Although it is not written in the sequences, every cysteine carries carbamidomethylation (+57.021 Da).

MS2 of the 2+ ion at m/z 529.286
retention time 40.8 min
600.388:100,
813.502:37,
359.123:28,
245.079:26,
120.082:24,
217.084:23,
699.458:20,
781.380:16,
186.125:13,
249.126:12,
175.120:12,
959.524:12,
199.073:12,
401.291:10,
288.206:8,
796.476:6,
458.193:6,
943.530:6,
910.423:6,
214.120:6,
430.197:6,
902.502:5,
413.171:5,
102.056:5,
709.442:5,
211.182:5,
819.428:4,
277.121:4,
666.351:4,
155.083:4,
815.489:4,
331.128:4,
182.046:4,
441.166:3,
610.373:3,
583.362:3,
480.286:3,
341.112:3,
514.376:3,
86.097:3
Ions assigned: 86.097 = immonium L/I, 102.056 = immonium E, 175.120 = y1, 186.125 = internal-NV-CO, 214.120 = internal-NV, 217.084 = a2, 245.079 = b2, 288.206 = y2, 331.128 = a3, 341.112 = b3-H2O, 359.123 = b3, 401.291 = y3, 430.197 = a4, 441.166 = b4-NH3, 458.193 = b4, 583.362 = y5-NH3, 600.388 = y5, 699.458 = y6, 796.476 = y7-NH3, 813.502 = y7
Rank 1: N(+0.98)ENVAQLLR (fairly confident, 85%)
Modifications: deamidation on N1
Chemical formula: C44H76N14O16
Theoretical neutral mass: 1056.5564 Da
Cleavages seen: 6 of 8
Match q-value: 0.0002
Measured neutral mass: 1056.557 Da
Order taken from the database: N1-E2, A5-Q6

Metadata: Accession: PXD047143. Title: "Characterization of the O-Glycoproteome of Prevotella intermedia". The sample was obtained from Prevotella intermedia ATCC 25611 = DSM 20706. Experimental condition: strain: ATCC 25611. Digestion of the proteins employed trypsin. Instrument: Orbitrap Fusion Lumos.